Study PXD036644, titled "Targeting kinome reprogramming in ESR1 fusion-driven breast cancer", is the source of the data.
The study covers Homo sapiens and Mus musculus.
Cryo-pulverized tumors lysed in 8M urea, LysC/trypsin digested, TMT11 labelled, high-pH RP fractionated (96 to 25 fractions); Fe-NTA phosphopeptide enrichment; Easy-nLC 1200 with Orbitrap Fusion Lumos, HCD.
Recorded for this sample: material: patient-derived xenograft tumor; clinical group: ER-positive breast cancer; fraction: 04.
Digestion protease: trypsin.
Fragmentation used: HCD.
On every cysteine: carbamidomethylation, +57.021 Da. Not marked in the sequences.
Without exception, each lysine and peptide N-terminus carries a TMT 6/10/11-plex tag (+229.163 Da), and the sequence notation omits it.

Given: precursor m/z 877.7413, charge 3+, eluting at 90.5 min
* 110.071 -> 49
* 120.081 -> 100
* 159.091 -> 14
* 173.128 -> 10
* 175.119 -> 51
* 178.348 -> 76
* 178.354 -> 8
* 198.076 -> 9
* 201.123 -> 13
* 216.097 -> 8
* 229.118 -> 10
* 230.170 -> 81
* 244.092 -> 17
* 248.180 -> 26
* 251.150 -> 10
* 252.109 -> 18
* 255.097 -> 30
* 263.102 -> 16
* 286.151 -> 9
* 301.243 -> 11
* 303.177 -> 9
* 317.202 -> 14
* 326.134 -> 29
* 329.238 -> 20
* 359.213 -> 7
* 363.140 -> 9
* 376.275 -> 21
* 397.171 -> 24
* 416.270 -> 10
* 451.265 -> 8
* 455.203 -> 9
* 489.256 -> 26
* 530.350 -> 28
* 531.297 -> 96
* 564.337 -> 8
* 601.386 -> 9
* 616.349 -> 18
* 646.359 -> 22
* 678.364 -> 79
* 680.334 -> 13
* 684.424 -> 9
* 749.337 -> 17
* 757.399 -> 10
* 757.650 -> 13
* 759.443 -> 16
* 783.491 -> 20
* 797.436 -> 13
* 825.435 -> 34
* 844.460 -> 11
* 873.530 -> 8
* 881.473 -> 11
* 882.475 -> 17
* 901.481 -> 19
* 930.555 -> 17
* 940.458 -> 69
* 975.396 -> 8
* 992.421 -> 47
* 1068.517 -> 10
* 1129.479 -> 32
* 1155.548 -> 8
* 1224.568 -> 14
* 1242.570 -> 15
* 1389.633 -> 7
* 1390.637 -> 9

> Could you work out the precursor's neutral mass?
By the relation M = (m/z − 1.00728) × 3, M is 2630.202 Da.

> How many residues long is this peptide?
Length: 19 residues.

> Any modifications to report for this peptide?
No reportable modification.

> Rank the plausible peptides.
  VSDFFDQSSFLHNEMEWQR 99%

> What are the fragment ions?
110.071 [H immonium], 120.081 [F immonium], 159.091 [W immonium], 175.119 [y1+], 216.097 [internal QS], 230.170 [intact tag], 244.092 [internal DQ], 251.150 [internal LH], 252.109 [internal HN], 263.102 [internal DF], 286.151 [y2-NH3+], 301.243 [a1+], 303.177 [y2+], 329.238 [b1+], 416.270 [b2+], 489.256 [y3+], 531.297 [b3+], 678.364 [b4+], 749.337 [y5+], 797.436 [a5+], 825.435 [b5+], 940.458 [b6+], 975.396 [y7-NH3+], 992.421 [y7+], 1068.517 [b7+], 1129.479 [y8+], 1155.548 [b8+], 1224.568 [b9-H2O+], 1242.570 [b9+]

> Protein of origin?
Inositol 1,4,5-trisphosphate-gated calcium channel ITPR3 (ITPR3, Q14573, Homo sapiens), residues 2168 to 2186; the same sequence is also encoded elsewhere (other genes: 1).

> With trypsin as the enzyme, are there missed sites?
No missed cleavages.